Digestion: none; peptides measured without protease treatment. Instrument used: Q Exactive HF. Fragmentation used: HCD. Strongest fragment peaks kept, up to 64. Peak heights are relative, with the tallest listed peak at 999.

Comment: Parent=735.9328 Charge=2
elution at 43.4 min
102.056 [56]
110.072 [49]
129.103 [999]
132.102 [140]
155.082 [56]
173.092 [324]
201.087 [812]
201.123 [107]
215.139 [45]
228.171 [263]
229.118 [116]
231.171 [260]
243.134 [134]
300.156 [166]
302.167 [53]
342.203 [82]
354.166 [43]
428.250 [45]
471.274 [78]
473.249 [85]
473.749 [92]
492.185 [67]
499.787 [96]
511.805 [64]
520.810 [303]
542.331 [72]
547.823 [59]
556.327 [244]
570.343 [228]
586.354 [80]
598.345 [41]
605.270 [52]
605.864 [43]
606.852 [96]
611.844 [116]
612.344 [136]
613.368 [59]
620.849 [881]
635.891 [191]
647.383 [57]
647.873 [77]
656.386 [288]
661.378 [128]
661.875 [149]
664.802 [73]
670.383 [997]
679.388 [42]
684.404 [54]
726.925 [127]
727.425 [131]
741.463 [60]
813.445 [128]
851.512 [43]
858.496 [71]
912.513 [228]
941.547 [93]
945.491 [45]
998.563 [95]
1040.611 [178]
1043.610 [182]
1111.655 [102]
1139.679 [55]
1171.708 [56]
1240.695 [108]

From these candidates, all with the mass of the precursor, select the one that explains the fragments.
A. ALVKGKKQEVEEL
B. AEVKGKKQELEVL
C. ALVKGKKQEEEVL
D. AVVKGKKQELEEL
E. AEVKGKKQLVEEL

Result: B, AEVKGKKQELEVL. Matched fragment ions of the b and y series: 3 for A, 19 for B, 7 for C, 3 for D and 13 for E.

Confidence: 99%
Marked peaks: 132.102 -> y1, 231.171 -> y2, 858.496 -> y7, 1043.610 -> y9, 1171.708 -> y10, 586.354 -> y10 2+, 635.891 -> y11 2+, 201.087 -> b2, 300.156 -> b3, 428.250 -> b4, 613.368 -> b6, 741.463 -> b7, 998.563 -> b9, 499.787 -> b9 2+, 1111.655 -> b10, 556.327 -> b10 2+, 1240.695 -> b11, 620.849 -> b11 2+, 670.383 -> b12 2+, 342.203 -> y3-H2O, 851.512 -> b8-H2O, 611.844 -> b11-H2O 2+, 661.378 -> b12-H2O 2+, 661.875 -> b12-NH3 2+, 173.092 -> a2, 726.925 -> p-H2O 2+, 727.425 -> p-NH3 2+, 201.123 -> internal EV-CO, 215.139 -> internal EL-CO, 228.171 -> internal VK, 229.118 -> internal EV, 243.134 -> internal EL, 102.056 -> Imm-E, 612.344 -> b11-H2O 2+ iso1